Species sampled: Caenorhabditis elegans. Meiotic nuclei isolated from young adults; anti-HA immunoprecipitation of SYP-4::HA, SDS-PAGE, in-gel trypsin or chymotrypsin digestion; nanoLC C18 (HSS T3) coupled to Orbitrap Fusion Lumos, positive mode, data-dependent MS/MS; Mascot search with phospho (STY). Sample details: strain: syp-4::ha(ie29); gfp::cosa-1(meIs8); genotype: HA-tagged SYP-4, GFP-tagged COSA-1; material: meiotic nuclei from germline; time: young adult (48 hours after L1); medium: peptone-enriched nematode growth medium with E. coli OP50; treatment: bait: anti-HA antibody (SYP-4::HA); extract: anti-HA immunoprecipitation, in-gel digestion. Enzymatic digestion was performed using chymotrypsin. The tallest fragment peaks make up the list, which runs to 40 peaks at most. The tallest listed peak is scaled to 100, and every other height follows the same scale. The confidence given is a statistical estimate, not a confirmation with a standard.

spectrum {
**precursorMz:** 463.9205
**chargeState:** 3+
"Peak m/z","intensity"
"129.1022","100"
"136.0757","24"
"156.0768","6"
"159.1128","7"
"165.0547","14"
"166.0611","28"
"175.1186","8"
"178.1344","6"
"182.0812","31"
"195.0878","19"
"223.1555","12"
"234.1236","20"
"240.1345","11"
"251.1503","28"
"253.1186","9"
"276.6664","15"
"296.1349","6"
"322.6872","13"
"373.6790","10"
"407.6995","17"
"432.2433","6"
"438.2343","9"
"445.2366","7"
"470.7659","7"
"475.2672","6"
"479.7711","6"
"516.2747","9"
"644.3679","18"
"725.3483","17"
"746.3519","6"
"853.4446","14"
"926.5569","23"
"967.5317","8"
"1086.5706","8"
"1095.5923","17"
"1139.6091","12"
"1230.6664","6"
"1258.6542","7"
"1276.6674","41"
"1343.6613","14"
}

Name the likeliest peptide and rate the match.
IHGTKKGTEKGAY (99%)

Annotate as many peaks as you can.
imm. Y = 136.0757, y1+ = 182.0812, a2+ = 223.1555, b2+ = 251.1503, y2+ = 253.1186, int HGT = 296.1349, y4+ = 438.2343, y7+ = 725.3483, y8+ = 853.4446, y11+ = 1139.6091, y12-H2O+ = 1258.6542, y12+ = 1276.6674

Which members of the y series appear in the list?
y1, y2, y4, y7, y8, y11 and y12.

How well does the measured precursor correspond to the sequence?
Calculated m/z: 463.9210; error: -1.1 ppm.

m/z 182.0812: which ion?
m/z 182.0812 is due to y1+, that is, the last residue (Y), charge 1+.